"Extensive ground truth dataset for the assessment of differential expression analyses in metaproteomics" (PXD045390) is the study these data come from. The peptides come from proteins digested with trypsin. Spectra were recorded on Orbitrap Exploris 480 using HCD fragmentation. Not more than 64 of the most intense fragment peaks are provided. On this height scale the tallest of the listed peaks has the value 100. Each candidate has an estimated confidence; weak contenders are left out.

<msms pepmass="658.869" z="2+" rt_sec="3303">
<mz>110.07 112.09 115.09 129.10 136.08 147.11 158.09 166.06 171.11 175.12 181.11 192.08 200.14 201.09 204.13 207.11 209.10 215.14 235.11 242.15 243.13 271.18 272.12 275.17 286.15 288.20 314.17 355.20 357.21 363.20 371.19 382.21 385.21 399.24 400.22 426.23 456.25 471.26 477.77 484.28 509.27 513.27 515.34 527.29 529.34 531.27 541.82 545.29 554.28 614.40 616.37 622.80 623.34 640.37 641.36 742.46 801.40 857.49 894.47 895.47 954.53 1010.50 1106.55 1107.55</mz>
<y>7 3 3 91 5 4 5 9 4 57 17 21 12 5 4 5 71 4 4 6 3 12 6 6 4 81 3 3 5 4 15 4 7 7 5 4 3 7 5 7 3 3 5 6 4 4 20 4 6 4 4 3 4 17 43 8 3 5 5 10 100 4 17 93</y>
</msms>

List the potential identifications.
YAKPDQVGALVR (confidence 98%)

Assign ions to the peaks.
y9 at 954.53 | y1 at 175.12 | y10²⁺ at 541.82 | y7 at 742.46 | int. GAL at 242.15 | y1-NH3 at 158.09 | y5 at 515.34 | Imm-Y at 136.08 | y8 at 857.49 | a2 at 207.11 | y9²⁺ at 477.77 | b2 at 235.11 | b3 at 363.20 | y6 at 614.40 | Imm-R-NH3 at 112.09 | b10-H2O²⁺ at 513.27

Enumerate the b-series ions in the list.
b2 and b3.

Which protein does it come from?
Aminotransferase (RL1467, Q1MJ98, Rhizobium johnstonii), residues 394 to 405; it is shared, with other genes numbering 12.

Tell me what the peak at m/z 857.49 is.
The peak at m/z 857.49 is assigned to y8, which represents the last 8 residues (DQVGALVR), charge 1+.